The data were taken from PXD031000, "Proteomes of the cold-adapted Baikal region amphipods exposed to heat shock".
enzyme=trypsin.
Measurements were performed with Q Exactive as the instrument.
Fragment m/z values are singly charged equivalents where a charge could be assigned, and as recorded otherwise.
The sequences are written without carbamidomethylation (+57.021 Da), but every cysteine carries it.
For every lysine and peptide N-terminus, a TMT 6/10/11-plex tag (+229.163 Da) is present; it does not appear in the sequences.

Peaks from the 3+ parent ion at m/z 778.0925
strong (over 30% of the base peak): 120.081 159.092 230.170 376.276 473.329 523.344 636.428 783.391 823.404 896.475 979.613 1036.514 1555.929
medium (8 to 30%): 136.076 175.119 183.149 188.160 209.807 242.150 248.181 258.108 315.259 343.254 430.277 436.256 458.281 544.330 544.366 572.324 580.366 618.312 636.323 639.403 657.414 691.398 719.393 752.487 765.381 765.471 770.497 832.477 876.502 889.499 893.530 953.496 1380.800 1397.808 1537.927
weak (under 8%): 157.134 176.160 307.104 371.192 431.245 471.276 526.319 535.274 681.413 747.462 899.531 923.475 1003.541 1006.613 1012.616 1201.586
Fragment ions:
120.081	immonium F
230.170	intact tag
242.150	internal IQ
258.108	internal QE
371.192	internal IQE
376.276	y1
471.276	b3-CH4SO
523.344	y2
535.274	b3
572.324	b4-CH4SO
618.312	b4-H2O
636.323	b4
636.428	y3
719.393	b5-CH4SO
747.462	y4-H2O
765.381	b5-H2O
765.471	y4
783.391	b5
832.477	b6-CH4SO
876.502	y5-NH3
889.499	b7-CH4SO
893.530	y5
896.475	b6
953.496	b7
1003.541	b8-CH4SO
1006.613	y6
Interpretation: M(ox)SATFIGNSTAIQEIFK
Confidence: strong, 95%
Formula: C99[13C]8H172N22[15N]2O31S | Calculated mass: 2331.2550 Da | Error: +0.3 ppm | Measured neutral mass: 2331.256 Da | Residues whose order the peaks leave open: M1-A3, N8-A11